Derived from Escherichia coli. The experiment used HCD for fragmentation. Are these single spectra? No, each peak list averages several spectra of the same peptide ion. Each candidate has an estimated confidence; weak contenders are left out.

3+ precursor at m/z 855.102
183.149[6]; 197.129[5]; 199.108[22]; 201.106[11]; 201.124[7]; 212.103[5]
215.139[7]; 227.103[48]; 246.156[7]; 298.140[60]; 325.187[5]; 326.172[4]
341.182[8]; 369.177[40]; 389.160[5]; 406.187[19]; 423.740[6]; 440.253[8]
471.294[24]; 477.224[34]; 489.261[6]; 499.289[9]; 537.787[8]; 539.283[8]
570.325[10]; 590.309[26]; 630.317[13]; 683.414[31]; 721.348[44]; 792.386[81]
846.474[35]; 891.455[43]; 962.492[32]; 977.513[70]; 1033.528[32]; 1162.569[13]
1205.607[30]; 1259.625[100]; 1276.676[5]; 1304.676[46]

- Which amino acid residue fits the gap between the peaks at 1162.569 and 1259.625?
  The peaks are 97.056 apart, matching proline (P) with residue mass 97.053.

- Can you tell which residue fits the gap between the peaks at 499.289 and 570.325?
  The gap equals 71.036 and corresponds to alanine (A), which has a residue mass of 71.037.

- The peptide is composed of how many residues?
  Peptide length = 24 residues.

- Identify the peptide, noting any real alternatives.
  KGDVVAIYMPMVPEAAVAMLAC(+57.02)AR (99%)

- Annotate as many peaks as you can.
  246.16 y2; 406.19 y3; 477.22 y4; 590.31 y5; 721.35 y6; 792.39 y7; 891.46 y8; 962.49 y9; 1033.53 y10; 1162.57 y11; 1259.63 y12; 630.32 y12(2+); 499.29 b5; 570.33 b6; 683.41 b7; 846.47 b8; 423.74 b8(2+); 977.51 b9; 489.26 b9(2+); 537.79 b10(2+); 1205.61 b11; 1304.68 b12; 389.16 y3-NH3; 471.29 a5; 1276.68 a12; 197.13 internal VP; 199.11 internal PE-CO; 227.10 internal PE; 298.14 internal PEA; 326.17 internal VPE; 369.18 internal PEAA; 539.28 internal PEAAVA

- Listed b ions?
  b5, b6, b7, b8, b9, b10, b11 and b12.